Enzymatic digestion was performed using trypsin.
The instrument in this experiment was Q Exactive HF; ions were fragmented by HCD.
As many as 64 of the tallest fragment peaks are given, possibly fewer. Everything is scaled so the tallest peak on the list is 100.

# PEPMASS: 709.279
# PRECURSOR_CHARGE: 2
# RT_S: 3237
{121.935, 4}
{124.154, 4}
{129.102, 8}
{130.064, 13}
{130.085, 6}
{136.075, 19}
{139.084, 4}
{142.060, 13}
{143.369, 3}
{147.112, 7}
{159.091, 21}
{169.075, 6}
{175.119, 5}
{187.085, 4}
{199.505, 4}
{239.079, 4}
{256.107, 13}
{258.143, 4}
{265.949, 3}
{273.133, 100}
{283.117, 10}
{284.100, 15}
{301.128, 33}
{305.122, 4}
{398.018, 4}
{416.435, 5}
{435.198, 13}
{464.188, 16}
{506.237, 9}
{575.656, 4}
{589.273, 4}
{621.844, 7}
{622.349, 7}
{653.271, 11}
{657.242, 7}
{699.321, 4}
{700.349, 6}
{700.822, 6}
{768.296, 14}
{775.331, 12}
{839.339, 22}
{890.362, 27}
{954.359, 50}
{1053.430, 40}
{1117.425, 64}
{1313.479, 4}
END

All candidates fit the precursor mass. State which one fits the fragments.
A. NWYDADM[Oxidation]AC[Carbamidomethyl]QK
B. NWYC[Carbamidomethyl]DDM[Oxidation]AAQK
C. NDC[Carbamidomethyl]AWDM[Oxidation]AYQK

A.

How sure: 99%
Peak assignments: y1 at 147.112 | y3 at 435.198 | y4 at 506.237 | y5 at 653.271 | y6 at 768.296 | y7 at 839.339 | y8 at 954.359 | y9 at 1117.425 | b2 at 301.128 | b3 at 464.188 | y1-H2O at 129.102 | y1-NH3 at 130.085 | y2-NH3 at 258.143 | y5-CH4SO at 589.273 | y7-CH4SO at 775.331 | y8-CH4SO at 890.362 | y9-CH4SO at 1053.430 | b2-H2O at 283.117 | b2-NH3 at 284.100 | a2 at 273.133 | imm. Y at 136.075 | imm. W at 159.091